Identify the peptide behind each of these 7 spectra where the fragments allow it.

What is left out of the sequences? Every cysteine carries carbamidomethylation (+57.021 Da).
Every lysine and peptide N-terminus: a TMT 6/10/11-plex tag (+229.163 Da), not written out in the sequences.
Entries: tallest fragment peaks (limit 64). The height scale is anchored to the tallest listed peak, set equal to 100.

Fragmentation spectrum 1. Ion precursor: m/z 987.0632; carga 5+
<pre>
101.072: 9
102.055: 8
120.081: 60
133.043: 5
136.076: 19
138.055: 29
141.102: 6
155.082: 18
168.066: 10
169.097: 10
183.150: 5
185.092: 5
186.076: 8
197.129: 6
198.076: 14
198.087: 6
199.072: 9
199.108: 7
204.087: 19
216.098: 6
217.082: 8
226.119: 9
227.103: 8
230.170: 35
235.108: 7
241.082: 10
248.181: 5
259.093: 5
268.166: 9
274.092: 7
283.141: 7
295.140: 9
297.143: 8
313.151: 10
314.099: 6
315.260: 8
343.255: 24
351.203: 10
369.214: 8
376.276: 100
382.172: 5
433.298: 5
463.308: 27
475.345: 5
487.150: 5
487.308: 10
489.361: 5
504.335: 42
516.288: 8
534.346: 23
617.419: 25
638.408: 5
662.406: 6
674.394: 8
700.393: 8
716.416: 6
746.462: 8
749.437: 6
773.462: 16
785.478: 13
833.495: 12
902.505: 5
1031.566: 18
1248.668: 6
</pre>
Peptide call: unassigned
Precursor neutral mass: 4930.280 Da

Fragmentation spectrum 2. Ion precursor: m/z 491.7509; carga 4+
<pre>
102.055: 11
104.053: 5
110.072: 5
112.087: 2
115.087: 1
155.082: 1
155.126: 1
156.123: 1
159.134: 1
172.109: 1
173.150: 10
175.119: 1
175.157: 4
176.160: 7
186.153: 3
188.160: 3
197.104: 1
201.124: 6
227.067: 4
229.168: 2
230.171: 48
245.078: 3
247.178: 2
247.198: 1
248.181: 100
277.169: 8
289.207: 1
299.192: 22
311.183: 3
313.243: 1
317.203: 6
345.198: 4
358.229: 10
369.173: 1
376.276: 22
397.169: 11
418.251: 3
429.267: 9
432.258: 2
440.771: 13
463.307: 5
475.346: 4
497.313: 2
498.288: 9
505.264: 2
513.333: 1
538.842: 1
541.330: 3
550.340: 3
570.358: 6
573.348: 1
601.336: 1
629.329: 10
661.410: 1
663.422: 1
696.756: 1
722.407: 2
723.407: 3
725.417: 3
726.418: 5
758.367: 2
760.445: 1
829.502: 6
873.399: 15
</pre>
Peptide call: QAS(+79.97)MEDIPGRGHK
Confidence: almost certain
Not ruled out: none close
Molecular formula: C74[13C]8H137N22[15N]2O27PS | Source protein: Latexin (LXN, Q9BS40) | Precursor neutral mass: 1962.974 Da
Marked peaks: imm E at 102.06; imm M at 104.05; imm H at 110.07; imm R-NH3 at 112.09; cleaved tag at 230.17; y3-NH3(2+) at 277.17; internal-PGR at 311.18; b1 at 358.23; y1 at 376.28; b2 at 429.27; y6-NH3(2+) at 432.26; y6(2+) at 440.77; y7(2+) at 497.31; b3-H3PO4 at 498.29; internal-PGRGH at 505.26; y2 at 513.33; y3 at 570.36; b4-H3PO4 at 629.33; b5-H3PO4 at 758.37; b6-H3PO4 at 873.40

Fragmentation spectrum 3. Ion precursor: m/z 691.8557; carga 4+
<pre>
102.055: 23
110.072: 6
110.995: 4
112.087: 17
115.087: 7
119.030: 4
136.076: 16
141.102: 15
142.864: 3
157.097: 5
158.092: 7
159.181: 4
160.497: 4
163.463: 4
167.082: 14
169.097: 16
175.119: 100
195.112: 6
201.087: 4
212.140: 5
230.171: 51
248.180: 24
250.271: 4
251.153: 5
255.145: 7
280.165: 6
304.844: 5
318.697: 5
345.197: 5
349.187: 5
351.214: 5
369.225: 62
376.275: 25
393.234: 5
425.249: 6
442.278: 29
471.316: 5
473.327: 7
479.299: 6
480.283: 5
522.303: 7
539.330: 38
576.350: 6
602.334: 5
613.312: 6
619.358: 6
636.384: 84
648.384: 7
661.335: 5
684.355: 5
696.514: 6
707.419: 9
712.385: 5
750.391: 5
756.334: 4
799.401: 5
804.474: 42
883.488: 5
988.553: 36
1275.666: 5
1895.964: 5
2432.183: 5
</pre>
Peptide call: no peptide assigned
Precursor neutral mass: 2763.394 Da

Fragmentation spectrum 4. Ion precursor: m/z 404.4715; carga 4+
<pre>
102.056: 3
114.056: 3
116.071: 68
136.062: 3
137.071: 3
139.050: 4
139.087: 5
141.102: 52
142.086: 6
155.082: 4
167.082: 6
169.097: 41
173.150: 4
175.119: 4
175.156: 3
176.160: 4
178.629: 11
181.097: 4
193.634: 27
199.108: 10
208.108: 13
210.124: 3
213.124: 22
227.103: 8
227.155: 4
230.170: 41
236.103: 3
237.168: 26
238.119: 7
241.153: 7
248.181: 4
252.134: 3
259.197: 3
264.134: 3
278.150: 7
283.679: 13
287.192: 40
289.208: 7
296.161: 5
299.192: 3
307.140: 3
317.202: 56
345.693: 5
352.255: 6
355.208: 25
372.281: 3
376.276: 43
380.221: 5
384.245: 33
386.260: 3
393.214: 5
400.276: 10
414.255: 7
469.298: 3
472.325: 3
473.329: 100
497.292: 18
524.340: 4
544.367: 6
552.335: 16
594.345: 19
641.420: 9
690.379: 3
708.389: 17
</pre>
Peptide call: GPPASS(+79.97)PAPAPK
Confidence: more likely than not
Not ruled out: GPPAS(+79.97)SPAPAPK, less likely
Positional isomers that this scan does not fully resolve.
Source protein: Zyxin (ZYX, Q15942) | Precursor neutral mass: 1613.857 Da
Marked peaks (top candidate): cleaved tag at 230.17; y2(2+) at 237.17; a1 at 259.20; b1 at 287.19; y1 at 376.28; b2 at 384.25; y2 at 473.33; a4 at 524.34; y3 at 544.37; b4 at 552.34; y4 at 641.42; b6-H3PO4 at 708.39

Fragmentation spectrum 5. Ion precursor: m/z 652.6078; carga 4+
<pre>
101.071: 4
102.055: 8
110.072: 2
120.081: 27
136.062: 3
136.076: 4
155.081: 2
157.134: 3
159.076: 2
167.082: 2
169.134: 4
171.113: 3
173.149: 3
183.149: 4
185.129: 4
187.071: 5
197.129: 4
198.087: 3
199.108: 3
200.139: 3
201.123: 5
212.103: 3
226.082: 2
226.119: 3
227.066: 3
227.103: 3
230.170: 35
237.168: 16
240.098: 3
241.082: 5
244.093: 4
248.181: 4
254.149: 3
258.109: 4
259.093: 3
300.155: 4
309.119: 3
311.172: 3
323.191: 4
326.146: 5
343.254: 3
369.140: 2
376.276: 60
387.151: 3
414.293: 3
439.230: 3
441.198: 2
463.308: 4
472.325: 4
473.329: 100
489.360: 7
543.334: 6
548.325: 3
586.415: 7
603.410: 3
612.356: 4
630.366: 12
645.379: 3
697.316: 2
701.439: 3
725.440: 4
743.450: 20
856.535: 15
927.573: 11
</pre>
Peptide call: LAESLLALS(+79.97)QQEELADLPK picked at isotope +1
Confidence: almost certain
Not ruled out: none close
Molecular formula: C107[13C]8H195N24[15N]2O39P | Source protein: U3 small nucleolar RNA-associated protein 14 homolog A (UTP14A, Q9BVJ6) | Precursor neutral mass: 2606.402 Da (M+1 peak)
Marked peaks: imm Q at 101.07; imm E at 102.06; internal-LA-CO at 157.13; internal-AD-CO at 159.08; internal-LA at 185.13; internal-AD at 187.07; internal-SL at 201.12; cleaved tag at 230.17; y2(2+) at 237.17; internal-QE-H2O at 240.10; internal-EE-H2O at 241.08; internal-QE at 258.11; internal-EE at 259.09; internal-LAD at 300.16; b1 at 343.25; internal-QEE-H2O at 369.14; y1 at 376.28; internal-QEE at 387.15; b2 at 414.29; y2 at 473.33; b3 at 543.33; y3 at 586.42; b4-H2O at 612.36; b4 at 630.37; y4 at 701.44; b5-H2O at 725.44; b5 at 743.45; b6 at 856.54; b7 at 927.57

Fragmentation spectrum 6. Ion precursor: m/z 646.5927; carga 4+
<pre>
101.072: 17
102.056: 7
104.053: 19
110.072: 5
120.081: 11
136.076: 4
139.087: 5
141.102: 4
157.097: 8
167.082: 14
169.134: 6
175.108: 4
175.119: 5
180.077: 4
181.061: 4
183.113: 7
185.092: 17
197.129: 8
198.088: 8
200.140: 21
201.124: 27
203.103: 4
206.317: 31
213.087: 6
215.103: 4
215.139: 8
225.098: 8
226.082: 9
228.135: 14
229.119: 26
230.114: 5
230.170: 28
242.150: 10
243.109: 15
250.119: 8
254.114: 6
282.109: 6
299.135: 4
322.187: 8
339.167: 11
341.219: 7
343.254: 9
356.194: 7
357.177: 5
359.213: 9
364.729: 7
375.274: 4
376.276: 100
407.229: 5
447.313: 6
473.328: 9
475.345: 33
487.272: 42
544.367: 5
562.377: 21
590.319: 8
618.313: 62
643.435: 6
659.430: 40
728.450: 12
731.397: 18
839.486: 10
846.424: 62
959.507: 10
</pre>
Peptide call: EQMIDLQNLLTTQS(+79.97)PSVK
Confidence: highly likely
Not ruled out: none close
Molecular formula: C103[13C]8H190N25[15N]2O38PS | Source protein: U3 small nucleolar RNA-associated protein 14 homolog A (UTP14A, Q9BVJ6) | Precursor neutral mass: 2582.342 Da
Marked peaks: imm Q at 101.07; imm E at 102.06; imm M at 104.05; internal-PS-CO at 157.10; internal-PS-H2O at 167.08; internal-TT-CO at 175.11; internal-PS at 185.09; internal-LT-H2O at 197.13; internal-NL-CO at 200.14; internal-ID-CO at 201.12; internal-TT at 203.10; internal-LT at 215.14; internal-NL at 228.14; internal-ID at 229.12; internal-TQ at 230.11; cleaved tag at 230.17; internal-LQ at 242.15; internal-QN at 243.11; internal-NLL at 341.22; internal-LQN at 356.19; internal-DLQ at 357.18; b1 at 359.21; y5-H3PO4(2+) at 364.73; y1 at 376.28; y2 at 475.35; b2 at 487.27; y3-H2O at 544.37; y3 at 562.38; a3 at 590.32; b3 at 618.31; y4 at 659.43; y5-H3PO4 at 728.45; b4 at 731.40; b5 at 846.42; b6 at 959.51

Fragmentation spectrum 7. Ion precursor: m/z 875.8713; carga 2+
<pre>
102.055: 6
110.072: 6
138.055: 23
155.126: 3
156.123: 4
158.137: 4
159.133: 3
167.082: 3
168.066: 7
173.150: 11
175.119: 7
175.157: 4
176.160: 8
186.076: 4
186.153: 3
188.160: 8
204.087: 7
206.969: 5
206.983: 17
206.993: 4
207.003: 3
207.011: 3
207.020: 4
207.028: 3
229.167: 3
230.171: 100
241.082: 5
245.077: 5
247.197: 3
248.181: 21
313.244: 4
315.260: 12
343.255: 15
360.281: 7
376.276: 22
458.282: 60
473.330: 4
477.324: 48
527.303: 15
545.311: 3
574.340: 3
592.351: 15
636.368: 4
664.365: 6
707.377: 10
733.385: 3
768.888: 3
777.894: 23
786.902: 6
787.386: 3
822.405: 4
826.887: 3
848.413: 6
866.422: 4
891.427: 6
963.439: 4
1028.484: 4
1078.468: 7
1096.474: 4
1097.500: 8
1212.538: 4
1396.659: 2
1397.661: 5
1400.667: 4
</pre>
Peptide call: LDS(+79.97)HS(+79.97)DDDTK
Confidence: almost certain
Not ruled out: none close
Molecular formula: C60[13C]8H111N15[15N]2O32P2 | Source protein: Centrosome-associated protein 350 (CEP350, Q5VT06) | Precursor neutral mass: 1749.728 Da
Marked peaks: imm H at 110.07; cleaved tag at 230.17; a1 at 315.26; b1 at 343.26; y1 at 376.28; b2 at 458.28; y2 at 477.32; b3-H3PO4 at 527.30; y3-H2O at 574.34; y3 at 592.35; b4-H3PO4 at 664.37; y4 at 707.38; y5 at 822.41; prec-H3PO4(2+) at 826.89; y6-H3PO4 at 891.43; y7-H3PO4 at 1028.48

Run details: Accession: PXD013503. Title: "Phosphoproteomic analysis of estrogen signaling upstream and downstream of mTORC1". Taxonomy: Homo sapiens. Analysis was carried out on Q Exactive.